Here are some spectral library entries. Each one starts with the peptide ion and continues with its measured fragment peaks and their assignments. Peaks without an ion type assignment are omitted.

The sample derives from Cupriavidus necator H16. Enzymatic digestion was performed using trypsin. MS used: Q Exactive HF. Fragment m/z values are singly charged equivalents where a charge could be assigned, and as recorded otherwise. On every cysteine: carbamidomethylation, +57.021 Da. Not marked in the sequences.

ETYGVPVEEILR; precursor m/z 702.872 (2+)
102.055 8 a_1
129.103 16 int(GV-CO)
136.076 68 Y immonium
157.098 5 int(GV)
169.134 8 int(VP-CO)
175.119 14 y_1
197.130 3 int(VP)
203.103 5 a_2
213.088 10 b_2-H2O
221.092 11 int(YG)
231.098 9 b_2
237.124 4 int(TY-CO)
265.119 3 int(TY)
288.204 3 y_2
322.140 3 int(TYG)
376.150 12 b_3-H2O
433.172 12 b_4-H2O
451.184 7 b_4
455.214 8 int(PVEE)
530.337 4 y_4
659.374 5 y_5
855.494 100 y_7
954.553 4 y_8
1011.581 6 y_9
1174.659 4 y_10
Certainty: 0.99